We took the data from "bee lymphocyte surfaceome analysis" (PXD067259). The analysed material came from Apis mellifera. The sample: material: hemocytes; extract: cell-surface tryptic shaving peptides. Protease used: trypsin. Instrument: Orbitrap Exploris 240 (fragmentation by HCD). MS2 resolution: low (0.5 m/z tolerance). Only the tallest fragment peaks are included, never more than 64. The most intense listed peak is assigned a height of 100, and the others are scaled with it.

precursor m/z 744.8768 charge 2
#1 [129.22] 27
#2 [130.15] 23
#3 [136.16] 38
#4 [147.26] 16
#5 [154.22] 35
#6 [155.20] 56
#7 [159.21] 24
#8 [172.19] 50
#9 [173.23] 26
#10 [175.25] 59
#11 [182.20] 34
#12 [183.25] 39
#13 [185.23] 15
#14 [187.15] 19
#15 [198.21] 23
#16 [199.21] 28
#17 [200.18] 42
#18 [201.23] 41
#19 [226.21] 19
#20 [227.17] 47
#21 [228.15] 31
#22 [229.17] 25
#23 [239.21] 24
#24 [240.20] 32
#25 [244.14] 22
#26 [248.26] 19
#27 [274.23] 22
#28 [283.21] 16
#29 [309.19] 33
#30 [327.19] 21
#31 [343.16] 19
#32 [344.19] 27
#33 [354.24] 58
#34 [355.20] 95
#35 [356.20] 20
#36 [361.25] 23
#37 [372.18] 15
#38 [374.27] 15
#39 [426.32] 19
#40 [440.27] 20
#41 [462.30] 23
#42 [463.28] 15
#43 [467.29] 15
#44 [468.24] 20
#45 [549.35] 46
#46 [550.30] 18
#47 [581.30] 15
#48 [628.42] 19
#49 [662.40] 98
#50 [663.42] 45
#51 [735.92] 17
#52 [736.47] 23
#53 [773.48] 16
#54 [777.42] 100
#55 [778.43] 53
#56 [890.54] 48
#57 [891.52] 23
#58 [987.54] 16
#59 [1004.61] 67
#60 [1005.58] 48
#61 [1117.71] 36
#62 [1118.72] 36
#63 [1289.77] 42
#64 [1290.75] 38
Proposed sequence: QAGDLNIDLSTWR
Posterior probability: 99%
PTMs: none | Molecular formula: C64H101N19O22 | Precursor error: +1.5 ppm | Matched intensity: 62% | Cleavages seen: 10 of 12 | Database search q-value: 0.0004 | Protein: Hemocytin isoform X1 (LOC411597, A0A7M7GRN2) | Taxon: Apis mellifera | Precursor neutral mass: 1487.739 Da | Cleavage: one end was not made by the enzyme | Order not fixed by the main ion series: Q1-A2, G3-D4
Explained peaks:
- imm. W, 159.21
- a2, 172.19
- y1, 175.25
- b2-18, 182.20
- b2, 200.18
- b3-18, 239.21
- b3-17, 240.20
- y2-18, 343.16
- a4 or y2-17, 344.19
- b4-18, 354.24
- b4-17, 355.20
- b4-17 M+1, 356.20
- y2, 361.25
- b4, 372.18
- y3, 462.30
- b5-18, 467.29
- b5-17, 468.24
- y4, 549.35
- y4 M+1, 550.30
- b6-18, 581.30
- y5, 662.40
- y5 M+1, 663.42
- precursor-18^2, 735.92
- y6, 777.42
- y6 M+1, 778.43
- y7, 890.54
- y7 M+1, 891.52
- y8-17, 987.54
- y8, 1004.61
- y8 M+1, 1005.58
- y9, 1117.71
- y11, 1289.77
- y11 M+1, 1290.75